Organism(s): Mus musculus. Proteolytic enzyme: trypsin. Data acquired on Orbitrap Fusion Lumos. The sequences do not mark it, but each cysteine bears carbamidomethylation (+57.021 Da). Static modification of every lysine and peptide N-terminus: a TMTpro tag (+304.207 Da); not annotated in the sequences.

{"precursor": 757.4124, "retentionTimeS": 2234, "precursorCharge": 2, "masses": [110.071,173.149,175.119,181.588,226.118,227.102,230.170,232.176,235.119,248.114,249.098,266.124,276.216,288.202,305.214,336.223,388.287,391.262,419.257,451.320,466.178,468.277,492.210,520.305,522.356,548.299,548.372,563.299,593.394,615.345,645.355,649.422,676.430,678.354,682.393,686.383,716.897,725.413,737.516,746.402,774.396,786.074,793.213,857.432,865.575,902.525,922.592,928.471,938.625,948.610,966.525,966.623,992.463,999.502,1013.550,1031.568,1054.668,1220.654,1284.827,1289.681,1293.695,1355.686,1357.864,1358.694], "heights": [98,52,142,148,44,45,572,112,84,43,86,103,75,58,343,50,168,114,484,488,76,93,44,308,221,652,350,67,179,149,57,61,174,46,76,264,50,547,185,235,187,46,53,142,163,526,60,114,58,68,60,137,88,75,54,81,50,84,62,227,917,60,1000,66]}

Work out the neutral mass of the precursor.
By the relation M = (m/z − 1.00728) × 2, M is 1512.810 Da.

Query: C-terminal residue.
K (lysine).

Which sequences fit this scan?
NEPEM[Oxidation]AAK
Confidence: 0.99

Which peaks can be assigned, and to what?
mz,ion
548.299,b2+
725.413,precursor-CH4SO++
902.525,y6-CH4SO+
451.320,y1+
419.257,b1+
305.214,whole tag
520.305,a2+
746.402,a4+
522.356,y2+
774.396,b4+
593.394,y3+
676.430,y4-CH4SO+
857.432,b5-CH4SO+
928.471,b6-CH4SO+
391.262,a1+
992.463,b6+
1031.568,y7-CH4SO+
999.502,b7-CH4SO+
966.525,y6+
645.355,b3+

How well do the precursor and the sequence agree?
The m/z calculates to 757.4124, so the error is -0.1 ppm.

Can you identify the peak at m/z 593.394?
m/z 593.394, ion y3+, the last 3 residues (AAK), charge 1+.

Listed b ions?
b1, b2, b3, b4 and b6.